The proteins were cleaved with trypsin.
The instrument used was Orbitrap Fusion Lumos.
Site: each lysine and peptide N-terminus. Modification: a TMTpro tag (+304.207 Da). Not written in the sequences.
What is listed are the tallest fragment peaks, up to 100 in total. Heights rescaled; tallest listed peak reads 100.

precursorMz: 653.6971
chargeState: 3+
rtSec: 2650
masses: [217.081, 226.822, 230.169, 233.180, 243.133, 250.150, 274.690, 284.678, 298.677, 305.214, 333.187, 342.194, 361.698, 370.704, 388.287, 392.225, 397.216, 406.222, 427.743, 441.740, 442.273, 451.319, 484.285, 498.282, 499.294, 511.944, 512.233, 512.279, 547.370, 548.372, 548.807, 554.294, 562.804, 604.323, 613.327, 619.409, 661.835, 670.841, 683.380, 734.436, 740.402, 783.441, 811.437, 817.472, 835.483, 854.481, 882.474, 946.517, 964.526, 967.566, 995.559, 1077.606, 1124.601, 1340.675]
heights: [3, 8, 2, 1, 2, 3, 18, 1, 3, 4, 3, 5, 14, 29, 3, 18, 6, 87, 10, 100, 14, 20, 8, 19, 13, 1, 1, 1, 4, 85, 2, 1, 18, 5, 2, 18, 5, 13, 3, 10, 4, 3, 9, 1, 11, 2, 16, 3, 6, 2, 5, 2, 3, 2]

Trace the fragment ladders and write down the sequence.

The precursor m/z of 653.6971 at charge 3+ translates to a neutral mass of 1958.069 Da.

The y-ion series, read from the C-terminus, with a start of 19.018 (water plus a proton):
y1 451.319: +432.301 = K(+304.21)
y2 548.372: +97.053 = P
y3 619.409: +71.037 = A
y4 734.436: +115.027 = D
y5 835.483: +101.047 = T
y6 964.526: +129.043 = E
y7 1077.606: +113.080 = L/I
Going from the last y ion to the whole peptide (MH+): 881.47 = a gap (residues unknown)

The b ladder begins at 1.007 (a proton) and is read from the N-terminus:
b1 442.273: +441.266 = H with the terminal +304.21
b2 499.294: +57.021 = G
b4 683.380: +184.086 = a gap that may be P + S (this step gives no order)
b5 740.402: +57.022 = G
b6 811.437: +71.035 = A
b7 882.474: +71.037 = A
b8 995.559: +113.085 = L/I
b9 1124.601: +129.042 = E
b11 1340.675: +216.074 = a gap that may be C + L/I, or D + T, or E + S (this step gives no order)
From the final b ion to the whole peptide (MH+ minus water): 600.39 = a gap (residues unknown)

Sequence with mass gaps: HG<184.086>GAALETDAPK. Read L as L or I.

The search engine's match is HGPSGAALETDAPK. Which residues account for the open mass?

184.086: PS, 184.085 by calculation
Total: 1958.072 Da calculated, 1958.069 Da from the precursor.

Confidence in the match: near certain
Matched peaks:
m/z 217.081: TD internal
m/z 243.133: LE internal
m/z 250.150: b2++
m/z 274.690: y2++
m/z 298.677: b3++
m/z 305.214: tag ion
m/z 333.187: b4-H2O++
m/z 342.194: b4++
m/z 361.698: b5-H2O++
m/z 370.704: b5++
m/z 397.216: b6-H2O++
m/z 406.222: b6++
m/z 441.740: b7++
m/z 442.273: b1+
m/z 451.319: y1+
m/z 498.282: b8++
m/z 499.294: b2+
m/z 548.372: y2+
m/z 562.804: b9++
m/z 604.323: b10-H2O++
m/z 613.327: b10++
m/z 619.409: y3+
m/z 661.835: b11-H2O++
m/z 670.841: b11++
m/z 683.380: b4+
m/z 734.436: y4+
m/z 740.402: b5+
m/z 783.441: a6+
m/z 811.437: b6+
m/z 817.472: y5-H2O+
m/z 835.483: y5+
m/z 854.481: a7+
m/z 882.474: b7+
m/z 946.517: y6-H2O+
m/z 964.526: y6+
m/z 967.566: a8+
m/z 995.559: b8+
m/z 1077.606: y7+
m/z 1124.601: b9+
m/z 1340.675: b11+